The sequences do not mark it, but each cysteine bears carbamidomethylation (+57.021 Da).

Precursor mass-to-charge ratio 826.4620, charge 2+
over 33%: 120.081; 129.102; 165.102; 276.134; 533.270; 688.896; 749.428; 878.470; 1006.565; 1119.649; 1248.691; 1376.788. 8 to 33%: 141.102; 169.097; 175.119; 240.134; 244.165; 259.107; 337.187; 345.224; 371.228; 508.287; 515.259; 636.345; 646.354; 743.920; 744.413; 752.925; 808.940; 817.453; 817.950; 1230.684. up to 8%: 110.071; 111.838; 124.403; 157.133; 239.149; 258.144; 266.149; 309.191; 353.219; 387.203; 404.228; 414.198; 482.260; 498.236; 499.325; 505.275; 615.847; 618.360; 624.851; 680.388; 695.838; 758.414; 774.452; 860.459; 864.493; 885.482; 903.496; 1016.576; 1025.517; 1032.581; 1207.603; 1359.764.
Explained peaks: 175.119: y1 +R, 345.224: y3 +GI, 508.287: y4 +Y, 636.345: y5 +Q, 749.428: y6 +I, 878.470: y7 +E, 1006.565: y8 +K, 1119.649: y9 +L, 1248.691: y10 +E, 624.851: y10^2+, 1376.788: y11 +K, 688.896: y11^2+, 752.925: y12^2+ +Q, 276.134: b2 +FQ, 404.228: b3 +K, 533.270: b4 +E, 646.354: b5 +L, 774.452: b6 +K, 903.496: b7 +E, 1016.576: b8 +I, 860.459: y7-H2O, 1230.684: y10-H2O, 615.847: y10-H2O^2+, 1359.764: y11-NH3, 680.388: y11-NH3^2+, 743.920: y12-H2O^2+, 744.413: y12-NH3^2+, 259.107: b2-NH3, 387.203: b3-NH3, 515.259: b4-H2O, 885.482: b7-H2O, 505.275: a4, 618.360: a5, 817.453: parent-H2O^2+, 817.950: parent-NH3^2+, 240.134: int KE-H2O, 258.144: int KE, 353.219: int KEL-H2O, 371.228: int KEL, 499.325: int KELK, 120.081: imm(F)
Proposed peptide: FQKELKEIQYGIR [99%]
PTMs: none | Theoretical neutral mass: 1650.9093 Da | Precursor error: +0.1 ppm | Matched intensity: 81% | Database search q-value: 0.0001 | From protein: Branched-chain-amino-acid aminotransferase, mitochondrial (BCAT2, O15382) | Protein positions: 372-384 | Organism: Homo sapiens | Neutral mass: 1650.909 Da | Residues the ladder does not order: G11-I12

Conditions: The sample is from Homo sapiens. The enzyme used for digestion was trypsin. Fragmentation was carried out by HCD, with Q Exactive as the instrument.